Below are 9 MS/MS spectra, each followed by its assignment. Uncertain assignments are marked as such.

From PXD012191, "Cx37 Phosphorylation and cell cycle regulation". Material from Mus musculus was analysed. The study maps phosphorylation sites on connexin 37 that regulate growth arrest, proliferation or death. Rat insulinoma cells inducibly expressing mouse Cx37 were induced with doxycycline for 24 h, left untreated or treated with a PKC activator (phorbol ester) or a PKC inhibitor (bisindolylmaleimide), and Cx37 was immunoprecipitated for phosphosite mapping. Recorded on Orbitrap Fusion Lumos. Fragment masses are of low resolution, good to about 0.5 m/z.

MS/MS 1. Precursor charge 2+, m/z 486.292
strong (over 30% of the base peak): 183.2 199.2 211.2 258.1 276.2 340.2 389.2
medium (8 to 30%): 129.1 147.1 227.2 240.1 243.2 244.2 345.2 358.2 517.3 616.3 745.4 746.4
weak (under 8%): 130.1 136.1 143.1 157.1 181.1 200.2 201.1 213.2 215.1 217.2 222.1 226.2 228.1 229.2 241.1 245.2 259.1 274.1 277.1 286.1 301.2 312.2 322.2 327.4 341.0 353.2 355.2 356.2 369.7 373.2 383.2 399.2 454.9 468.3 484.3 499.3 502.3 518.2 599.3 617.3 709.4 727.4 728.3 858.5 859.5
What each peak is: no assignments
Interpretation: none found
Precursor neutral mass: 970.569 Da

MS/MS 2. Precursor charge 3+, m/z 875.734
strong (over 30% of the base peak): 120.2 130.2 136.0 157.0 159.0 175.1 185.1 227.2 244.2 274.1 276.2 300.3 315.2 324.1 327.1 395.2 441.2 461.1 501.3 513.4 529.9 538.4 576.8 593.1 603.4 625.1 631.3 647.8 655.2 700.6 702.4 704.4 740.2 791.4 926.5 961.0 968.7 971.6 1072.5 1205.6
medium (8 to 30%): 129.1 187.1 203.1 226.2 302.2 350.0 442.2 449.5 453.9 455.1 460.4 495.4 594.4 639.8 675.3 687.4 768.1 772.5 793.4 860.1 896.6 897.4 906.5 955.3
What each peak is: no assignments
Interpretation: unidentified
Precursor neutral mass: 2624.180 Da

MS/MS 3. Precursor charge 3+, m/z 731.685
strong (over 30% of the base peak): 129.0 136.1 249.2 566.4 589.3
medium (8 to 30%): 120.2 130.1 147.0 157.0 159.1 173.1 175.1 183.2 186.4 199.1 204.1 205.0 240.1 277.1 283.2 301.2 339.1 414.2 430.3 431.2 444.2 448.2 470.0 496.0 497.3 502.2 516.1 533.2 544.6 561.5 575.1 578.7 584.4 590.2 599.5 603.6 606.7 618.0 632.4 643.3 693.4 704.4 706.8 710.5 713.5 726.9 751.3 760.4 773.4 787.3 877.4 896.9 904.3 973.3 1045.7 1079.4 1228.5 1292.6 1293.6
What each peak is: no assignments
Interpretation: no confident match
Precursor neutral mass: 2192.033 Da

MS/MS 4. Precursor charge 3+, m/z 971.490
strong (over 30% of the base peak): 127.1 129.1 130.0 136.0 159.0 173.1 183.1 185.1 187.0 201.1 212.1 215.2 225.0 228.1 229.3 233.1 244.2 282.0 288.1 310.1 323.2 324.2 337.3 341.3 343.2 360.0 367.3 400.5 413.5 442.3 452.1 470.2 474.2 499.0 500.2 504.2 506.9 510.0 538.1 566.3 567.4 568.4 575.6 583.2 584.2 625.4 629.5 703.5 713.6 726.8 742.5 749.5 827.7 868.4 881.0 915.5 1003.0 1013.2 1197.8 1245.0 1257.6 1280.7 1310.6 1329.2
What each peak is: no assignments
Interpretation: no peptide assigned
Precursor neutral mass: 2911.448 Da

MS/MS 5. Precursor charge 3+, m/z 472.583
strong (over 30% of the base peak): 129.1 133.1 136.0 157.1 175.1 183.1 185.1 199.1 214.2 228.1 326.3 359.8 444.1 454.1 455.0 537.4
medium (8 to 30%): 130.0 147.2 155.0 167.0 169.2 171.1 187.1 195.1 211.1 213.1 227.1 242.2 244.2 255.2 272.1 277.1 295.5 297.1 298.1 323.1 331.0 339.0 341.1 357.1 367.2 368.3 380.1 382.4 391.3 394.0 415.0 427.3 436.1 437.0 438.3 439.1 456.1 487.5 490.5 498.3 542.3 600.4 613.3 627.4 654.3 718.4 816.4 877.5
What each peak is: no assignments
Interpretation: none found
Precursor neutral mass: 1414.727 Da

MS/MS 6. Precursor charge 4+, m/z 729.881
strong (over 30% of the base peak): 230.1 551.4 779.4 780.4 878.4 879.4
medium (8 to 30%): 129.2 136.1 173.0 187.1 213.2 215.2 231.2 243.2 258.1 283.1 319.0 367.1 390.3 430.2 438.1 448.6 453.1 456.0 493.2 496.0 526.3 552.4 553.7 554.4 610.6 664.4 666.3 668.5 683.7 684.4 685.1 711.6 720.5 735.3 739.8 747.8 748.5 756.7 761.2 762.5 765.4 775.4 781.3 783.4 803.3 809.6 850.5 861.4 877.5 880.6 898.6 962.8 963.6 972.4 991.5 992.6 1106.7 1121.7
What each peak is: no assignments
Interpretation: no peptide assigned
Precursor neutral mass: 2915.495 Da

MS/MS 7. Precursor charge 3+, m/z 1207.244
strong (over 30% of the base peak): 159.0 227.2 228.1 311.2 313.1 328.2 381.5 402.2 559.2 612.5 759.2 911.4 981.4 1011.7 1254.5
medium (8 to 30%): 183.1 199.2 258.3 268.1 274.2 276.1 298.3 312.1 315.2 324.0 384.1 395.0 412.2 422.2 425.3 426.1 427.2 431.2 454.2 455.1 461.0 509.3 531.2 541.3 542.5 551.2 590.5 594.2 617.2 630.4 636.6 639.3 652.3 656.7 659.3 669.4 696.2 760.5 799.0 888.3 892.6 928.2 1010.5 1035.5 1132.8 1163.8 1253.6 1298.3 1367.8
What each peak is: no assignments
Interpretation: not identified
Precursor neutral mass: 3618.710 Da

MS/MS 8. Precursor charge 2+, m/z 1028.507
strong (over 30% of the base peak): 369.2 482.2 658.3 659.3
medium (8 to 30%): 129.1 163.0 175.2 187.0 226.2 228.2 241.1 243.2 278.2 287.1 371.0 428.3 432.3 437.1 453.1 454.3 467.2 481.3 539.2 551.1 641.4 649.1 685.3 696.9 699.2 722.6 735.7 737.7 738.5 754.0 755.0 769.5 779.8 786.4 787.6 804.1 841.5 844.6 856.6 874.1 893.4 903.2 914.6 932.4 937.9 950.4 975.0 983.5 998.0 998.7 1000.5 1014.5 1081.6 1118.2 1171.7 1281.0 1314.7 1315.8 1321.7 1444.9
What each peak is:
y1 +R 175.2
y4 +VSA 432.3
y9 914.6
y2-H2O 228.2
y7-NH3 769.5
b5-NH3 658.3
b10-H3PO4++ 551.1
b11-H3PO4 1171.7
b16-H3PO4++ 856.6
a1 129.1
a2 243.2
a8 1014.5
y7 or b6-H2O 786.4
Interpretation: RNSFK(ac)EAS(ph)VGASK(ac)PVSAR picked at isotope +1 0.40 or (ac)-RNS(ph)FKEASVGASK(ac)PVSAR picked at isotope +1 0.30 or RNS(ph)FK(ac)EASVGASK(ac)PVSAR picked at isotope +1 0.30
These differ only in where the modification sits.
Precursor neutral mass: 2054.999 Da (M+1 peak)

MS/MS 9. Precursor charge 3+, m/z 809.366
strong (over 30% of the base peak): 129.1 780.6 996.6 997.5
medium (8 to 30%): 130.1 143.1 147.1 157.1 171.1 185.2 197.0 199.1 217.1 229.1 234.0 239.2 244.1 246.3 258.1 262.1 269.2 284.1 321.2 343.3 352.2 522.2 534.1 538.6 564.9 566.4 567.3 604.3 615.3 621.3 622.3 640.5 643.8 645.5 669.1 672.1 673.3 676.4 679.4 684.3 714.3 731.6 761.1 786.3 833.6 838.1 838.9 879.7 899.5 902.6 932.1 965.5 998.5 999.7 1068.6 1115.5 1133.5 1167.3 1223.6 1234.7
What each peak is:
y1 +K 147.1
y2 +S 234.0
y3 +S 321.2
y5++ +SE 269.2
y8 +NFT 899.5
y9 +P 996.6
y10 +H 1133.5
y11 +T 1234.7
y14++ +VLL 780.6
y15++ +D 838.1
b2 +GA 129.1
b3 +E 258.1
b7 604.3
b10 +M(ox)DV 965.5
y10-H2O 1115.5
Interpretation: GAESSGDM(ox)DVLLTHPNFTSESSK picked at isotope +1 0.99
Precursor neutral mass: 2425.076 Da (M+1 peak)
Order not fixed by the main ion series: G1-A2, S4-D7, N16-T18, S19-E20